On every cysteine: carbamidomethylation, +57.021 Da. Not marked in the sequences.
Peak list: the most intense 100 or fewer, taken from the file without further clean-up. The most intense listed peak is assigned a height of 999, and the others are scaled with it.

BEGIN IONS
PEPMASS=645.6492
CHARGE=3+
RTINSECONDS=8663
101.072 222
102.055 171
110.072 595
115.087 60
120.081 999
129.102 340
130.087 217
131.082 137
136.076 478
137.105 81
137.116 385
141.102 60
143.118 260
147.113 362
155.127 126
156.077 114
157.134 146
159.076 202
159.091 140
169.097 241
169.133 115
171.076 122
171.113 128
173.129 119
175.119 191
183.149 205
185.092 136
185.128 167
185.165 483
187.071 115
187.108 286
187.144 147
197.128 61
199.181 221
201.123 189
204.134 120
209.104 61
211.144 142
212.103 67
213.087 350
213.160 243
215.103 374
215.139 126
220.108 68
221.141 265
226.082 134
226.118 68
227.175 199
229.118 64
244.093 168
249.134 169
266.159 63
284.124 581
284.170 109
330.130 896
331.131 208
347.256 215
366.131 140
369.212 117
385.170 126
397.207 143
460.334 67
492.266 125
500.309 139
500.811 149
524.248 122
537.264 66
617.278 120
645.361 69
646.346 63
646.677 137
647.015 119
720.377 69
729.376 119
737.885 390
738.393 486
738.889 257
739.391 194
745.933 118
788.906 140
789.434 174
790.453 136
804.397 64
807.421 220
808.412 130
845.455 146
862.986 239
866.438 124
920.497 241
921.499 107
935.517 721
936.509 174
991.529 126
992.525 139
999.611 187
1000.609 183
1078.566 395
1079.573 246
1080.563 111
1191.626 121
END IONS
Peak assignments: 110.072: imm H, 129.102: y1-H2O, 130.087: y1-NH3, 147.113: y1, 187.108: a2, 215.103: b2, 266.159: y2-H2O, 284.124: int. PN[Deamidated]A, 284.170: y2, 330.130: b3, 331.131: b3 isotope, 397.207: int. PN[Deamidated]AL, 492.266: y4, 720.377: y6, 729.376: y14-NH3 2+, 737.885: y14 2+, 738.393: y14 2+ isotope, 738.889: y14 2+ 2nd isotope, 739.391: y14 2+ 3rd isotope, 807.421: y7, 920.497: y8, 921.499: y8 isotope, 991.529: y9, 992.525: y9 isotope, 1078.566: y10, 1079.573: y10 isotope
Interpretation: VDDMPN[Deamidated]ALSALSDLHAHK
Est. probability: 99%
PTMs: deamidation on N6; Error: +2.8 ppm; Intensity explained: 36%; Taxon: Homo sapiens; Observed mass: 1933.926 Da; Order not shown by the fragments: V1-D2, P5-L8, D13-L14, H15-A16

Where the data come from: The sample derives from Homo sapiens. Sample details: material: formalin-fixed paraffin-embedded tumor tissue; clinical group: diffuse large B-cell lymphoma; mixed: patient tumor and super-SILAC cell line standard; extract: tryptic peptides, strong anion exchange fractionation. Frag. method: HCD.